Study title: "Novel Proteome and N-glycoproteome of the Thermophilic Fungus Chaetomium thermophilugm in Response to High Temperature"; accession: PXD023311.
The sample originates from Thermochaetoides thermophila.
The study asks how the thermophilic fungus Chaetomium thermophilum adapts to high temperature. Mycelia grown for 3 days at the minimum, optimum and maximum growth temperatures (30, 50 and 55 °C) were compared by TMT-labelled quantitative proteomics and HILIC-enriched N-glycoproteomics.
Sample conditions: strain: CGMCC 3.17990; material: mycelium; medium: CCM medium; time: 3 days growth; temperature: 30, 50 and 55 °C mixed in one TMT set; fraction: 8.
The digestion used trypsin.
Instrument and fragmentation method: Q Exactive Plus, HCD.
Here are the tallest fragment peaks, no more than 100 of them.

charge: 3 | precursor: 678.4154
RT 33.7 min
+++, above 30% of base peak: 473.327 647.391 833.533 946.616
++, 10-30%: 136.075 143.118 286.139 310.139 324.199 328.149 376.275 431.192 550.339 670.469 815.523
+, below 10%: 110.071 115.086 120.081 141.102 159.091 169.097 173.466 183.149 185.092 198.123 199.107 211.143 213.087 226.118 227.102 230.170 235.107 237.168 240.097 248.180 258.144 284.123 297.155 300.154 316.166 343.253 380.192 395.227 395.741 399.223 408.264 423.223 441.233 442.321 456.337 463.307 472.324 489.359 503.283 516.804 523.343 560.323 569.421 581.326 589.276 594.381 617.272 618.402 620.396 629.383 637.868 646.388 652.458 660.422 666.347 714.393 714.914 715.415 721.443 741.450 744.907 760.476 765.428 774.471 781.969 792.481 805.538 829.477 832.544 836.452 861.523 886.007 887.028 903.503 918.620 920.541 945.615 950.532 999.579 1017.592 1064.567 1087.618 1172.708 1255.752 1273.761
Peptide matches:
1. (+229.16)-ILLTYLPETLPSSK(+229.16) (99%)
PTMs: a TMT 6/10/11-plex tag on the N-terminus and a TMT 6/10/11-plex tag on K14 | Molecular formula: C90[13C]8H163N17[15N]2O26 | Calculated monoisotopic mass: 2032.2226 Da | Intensity explained: 59% | Backbone bonds with an ion: 12 of 13 | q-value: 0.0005 | Source protein: Sec39 domain-containing protein (CTHT_0065010, G0SG47) | Residues: 44-57 | Neutral mass: 2032.224 Da | Residues whose order the peaks leave open: P7-E8
Matched peaks: imm. Y 136.075; int(LP-CO) 183.149; int(PS) 185.092; int(PE-CO) 199.107; int(LP) 211.143; int(PE) 227.102; cleaved tag 230.170; int(PET-H2O) 310.139; y4++ 324.199; int(PET) 328.149; b1+ 343.253; y1+ 376.275; int(TLPS) 399.223; int(LPET) 441.233; b2+ 456.337; y2+ 463.307; y3+ 550.339; b3+ 569.421; y4-H2O+ 629.383; y4+ 647.391; b4-H2O+ 652.458; b4+ 670.469; y5+ 760.476; a5+ 805.538; b5-H2O+ 815.523; b5+ 833.533; y6+ 861.523; a6+ 918.620; b6+ 946.616; y8+ 1087.618; b8+ 1172.708; b9-H2O+ 1255.752; b9+ 1273.761